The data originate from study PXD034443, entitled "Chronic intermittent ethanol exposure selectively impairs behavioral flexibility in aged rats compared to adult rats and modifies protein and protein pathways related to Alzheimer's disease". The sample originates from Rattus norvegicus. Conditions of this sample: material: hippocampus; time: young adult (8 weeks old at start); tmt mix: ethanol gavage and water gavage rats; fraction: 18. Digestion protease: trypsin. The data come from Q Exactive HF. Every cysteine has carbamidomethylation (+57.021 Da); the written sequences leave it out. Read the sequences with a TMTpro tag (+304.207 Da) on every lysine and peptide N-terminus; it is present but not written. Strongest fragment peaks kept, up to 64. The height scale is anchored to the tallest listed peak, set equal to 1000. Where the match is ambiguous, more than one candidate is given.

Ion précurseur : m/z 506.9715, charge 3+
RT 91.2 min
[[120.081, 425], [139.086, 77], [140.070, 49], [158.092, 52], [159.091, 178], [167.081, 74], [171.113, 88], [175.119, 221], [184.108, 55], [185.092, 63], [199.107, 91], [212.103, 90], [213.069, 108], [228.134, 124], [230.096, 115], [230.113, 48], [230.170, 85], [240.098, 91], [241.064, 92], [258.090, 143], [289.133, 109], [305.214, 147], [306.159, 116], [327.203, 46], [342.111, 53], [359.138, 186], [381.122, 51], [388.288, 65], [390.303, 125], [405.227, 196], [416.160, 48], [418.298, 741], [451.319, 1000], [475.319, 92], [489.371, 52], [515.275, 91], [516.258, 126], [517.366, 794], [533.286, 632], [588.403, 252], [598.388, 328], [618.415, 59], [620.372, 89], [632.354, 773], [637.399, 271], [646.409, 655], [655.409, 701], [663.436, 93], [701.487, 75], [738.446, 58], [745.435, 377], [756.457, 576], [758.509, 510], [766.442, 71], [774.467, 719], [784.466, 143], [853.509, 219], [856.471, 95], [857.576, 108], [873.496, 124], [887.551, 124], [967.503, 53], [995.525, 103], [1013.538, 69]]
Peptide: LVEQLVQVMR (confidence 99%)
Theoretical neutral mass: 1517.8924 Da; Precursor mass error: +0.2 ppm; Protein match: Peptide deformylase (Pdf, F1LVY9); Species: Rattus norvegicus; Neutral mass: 1517.893 Da
Assigned peaks:
158.092,y1-NH3
175.119,y1
228.134,int VQ
289.133,y2-NH3
305.214,whole tag
306.159,y2
327.203,int VQV
390.303,a1
405.227,y3
418.298,b1
489.371,a2
515.275,y4-H2O
516.258,y4-NH3
517.366,b2
533.286,y4
618.415,a3
632.354,y5
646.409,b3
745.435,y6
756.457,b4-H2O
774.467,b4
856.471,y7-NH3
873.496,y7
887.551,b5